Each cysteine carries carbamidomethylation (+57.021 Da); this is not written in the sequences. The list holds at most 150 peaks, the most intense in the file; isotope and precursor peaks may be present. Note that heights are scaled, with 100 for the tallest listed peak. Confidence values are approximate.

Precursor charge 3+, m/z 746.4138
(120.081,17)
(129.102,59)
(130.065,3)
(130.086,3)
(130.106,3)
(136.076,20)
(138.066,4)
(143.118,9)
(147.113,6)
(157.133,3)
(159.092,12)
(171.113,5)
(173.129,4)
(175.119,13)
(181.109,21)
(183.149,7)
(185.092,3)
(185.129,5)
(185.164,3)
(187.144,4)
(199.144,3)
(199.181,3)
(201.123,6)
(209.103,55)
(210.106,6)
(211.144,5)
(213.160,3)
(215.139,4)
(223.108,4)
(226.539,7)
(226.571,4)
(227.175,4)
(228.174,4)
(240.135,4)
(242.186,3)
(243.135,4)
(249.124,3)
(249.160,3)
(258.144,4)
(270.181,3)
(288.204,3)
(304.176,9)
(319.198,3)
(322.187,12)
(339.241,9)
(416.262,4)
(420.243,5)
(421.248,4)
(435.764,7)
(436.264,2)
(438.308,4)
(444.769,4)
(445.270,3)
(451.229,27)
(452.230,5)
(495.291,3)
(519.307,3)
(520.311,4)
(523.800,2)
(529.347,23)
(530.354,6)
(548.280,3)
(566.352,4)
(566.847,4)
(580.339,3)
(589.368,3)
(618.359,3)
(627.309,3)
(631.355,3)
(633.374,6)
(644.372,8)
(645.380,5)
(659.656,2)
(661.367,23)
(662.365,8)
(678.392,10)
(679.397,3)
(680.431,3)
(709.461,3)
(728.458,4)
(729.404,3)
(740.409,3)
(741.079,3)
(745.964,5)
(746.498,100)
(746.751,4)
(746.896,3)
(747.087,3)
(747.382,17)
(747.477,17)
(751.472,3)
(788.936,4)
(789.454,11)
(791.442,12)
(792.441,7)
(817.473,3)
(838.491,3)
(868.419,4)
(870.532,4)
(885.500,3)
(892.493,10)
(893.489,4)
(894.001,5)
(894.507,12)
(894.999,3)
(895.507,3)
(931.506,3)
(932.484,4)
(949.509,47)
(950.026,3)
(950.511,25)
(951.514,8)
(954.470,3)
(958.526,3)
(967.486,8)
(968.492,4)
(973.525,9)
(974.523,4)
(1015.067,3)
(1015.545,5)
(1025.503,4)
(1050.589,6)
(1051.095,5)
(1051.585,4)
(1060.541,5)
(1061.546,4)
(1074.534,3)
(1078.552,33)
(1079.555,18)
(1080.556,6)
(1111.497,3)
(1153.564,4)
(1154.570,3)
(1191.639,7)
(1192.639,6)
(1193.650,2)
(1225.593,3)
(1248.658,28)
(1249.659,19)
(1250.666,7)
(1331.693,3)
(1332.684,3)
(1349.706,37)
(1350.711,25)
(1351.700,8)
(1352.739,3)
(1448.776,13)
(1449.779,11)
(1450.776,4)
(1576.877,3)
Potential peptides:
* HAIEPLKVTGLEGTFDIQIR | confident, 99%
Chemical formula: C101H165N27O30
Monoisotopic mass: 2236.2216 Da
Mass error: -0.9 ppm
Backbone bonds with an ion: 19 of 19
Protein match: Small ribosomal subunit protein uS9 (rpsI, H9U9R5)
Precursor neutral mass: 2236.220 Da
Matched peaks: 209.103 (b2); 949.509 (y8); 1349.706 (y12); 1078.552 (y9); 1248.658 (y11); 451.229 (b4); 950.511 (y8 iso1); 1350.711 (y12 iso1); 661.367 (b6); 529.347 (y4); 181.109 (a2); 1249.659 (y11 iso1); 1079.555 (y9 iso1); 120.081 (immonium F); 1448.776 (y13); 175.119 (y1); 322.187 (b3); 791.442 (y6); 1449.779 (y13 iso1); 789.454 (b7); 892.493 (y7); 304.176 (b3-H2O); 339.241 (int PLK); 143.118 (int GL-CO); 644.372 (y5); 662.365 (b6 iso1); 951.514 (y8 iso2); 1191.639 (y10); 435.764 (b8-H2O++); 183.149 (int PL-CO); 792.441 (y6 iso1); 1250.666 (y11 iso2); 1080.556 (y9 iso2); 530.354 (y4 iso1); 201.123 (int VT); 1050.589 (y19++); 633.374 (a6); 210.106 (b2 iso1); 1192.639 (y10 iso1); 211.144 (int PL); 185.129 (int AI); 894.001 (y16++); 171.113 (int GL); 452.230 (b4 iso1); 1051.095 (y19++ iso1); 1060.541 (y9-H2O); 645.380 (y5 iso1); 444.769 (b8++); 258.144 (int VTG); 932.484 (y8-NH3); 893.489 (y7 iso1); 788.936 (y14++); 215.139 (int IE-CO); 1450.776 (y13 iso2); 240.135 (int VTG-H2O); 438.308 (int PLKV); 1061.546 (y9-H2O iso1); 173.129 (int VT-CO); 243.135 (int IE); 416.262 (y3); 548.280 (b5); 740.409 (precursor-H2O+++); 495.291 (b9++); 445.270 (b8++ iso1); 249.124 (int TF); 288.204 (y2); 1332.684 (y12-NH3); 157.133 (int AI-CO); 1331.693 (y12-H2O); 1576.877 (y14); 958.526 (y17++); 580.339 (b11++); 931.506 (y8-H2O); 1015.067 (y18++); 885.500 (y16-NH3++); 242.186 (int LK); 1193.650 (y10 iso2); 523.800 (b10++); 436.264 (b8-H2O++ iso1)

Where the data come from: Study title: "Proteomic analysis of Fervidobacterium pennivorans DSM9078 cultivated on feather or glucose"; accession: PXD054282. Sampled organism(s): Fervidobacterium pennivorans DSM 9078. Proteolysis was carried out with trypsin. MS used: Orbitrap Exploris 480.